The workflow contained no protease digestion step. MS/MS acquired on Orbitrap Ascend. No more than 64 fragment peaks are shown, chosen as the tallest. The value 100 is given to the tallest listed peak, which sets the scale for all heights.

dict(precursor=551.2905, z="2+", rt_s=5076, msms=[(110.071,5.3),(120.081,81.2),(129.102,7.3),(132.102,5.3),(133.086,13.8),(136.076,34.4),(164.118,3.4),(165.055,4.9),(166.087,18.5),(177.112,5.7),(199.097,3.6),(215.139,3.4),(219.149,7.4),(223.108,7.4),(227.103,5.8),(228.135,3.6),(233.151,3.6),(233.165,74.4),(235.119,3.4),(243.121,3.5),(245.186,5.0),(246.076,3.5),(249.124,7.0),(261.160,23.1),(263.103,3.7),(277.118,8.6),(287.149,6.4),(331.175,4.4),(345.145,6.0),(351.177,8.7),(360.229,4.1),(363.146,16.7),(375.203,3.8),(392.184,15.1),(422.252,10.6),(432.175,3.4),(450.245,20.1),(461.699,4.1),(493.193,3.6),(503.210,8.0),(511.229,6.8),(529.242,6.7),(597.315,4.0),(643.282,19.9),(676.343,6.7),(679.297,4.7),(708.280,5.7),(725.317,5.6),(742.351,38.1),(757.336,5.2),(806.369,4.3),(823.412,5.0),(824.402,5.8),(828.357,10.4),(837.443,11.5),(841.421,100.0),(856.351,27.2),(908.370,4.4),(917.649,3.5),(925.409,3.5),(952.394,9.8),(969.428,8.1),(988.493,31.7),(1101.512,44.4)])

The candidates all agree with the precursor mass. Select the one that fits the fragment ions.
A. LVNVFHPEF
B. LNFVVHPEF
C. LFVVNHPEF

C

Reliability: 0.99
Fragment annotation: 841.421 [y7], 120.081 [Imm-F], 233.165 [a2], 742.351 [y6], 988.493 [y8], 261.160 [b2], 450.245 [internal-VVNH], 643.282 [y5], 166.087 [y1], 392.184 [y3], 351.177 [internal-VNH], 277.118 [y2-H2O], 511.229 [y4-H2O], 529.242 [y4], 227.103 [internal-PE], 824.402 [y7-NH3], 110.071 [Imm-H], 823.412 [y7-H2O], 360.229 [b3], 235.119 [internal-HP]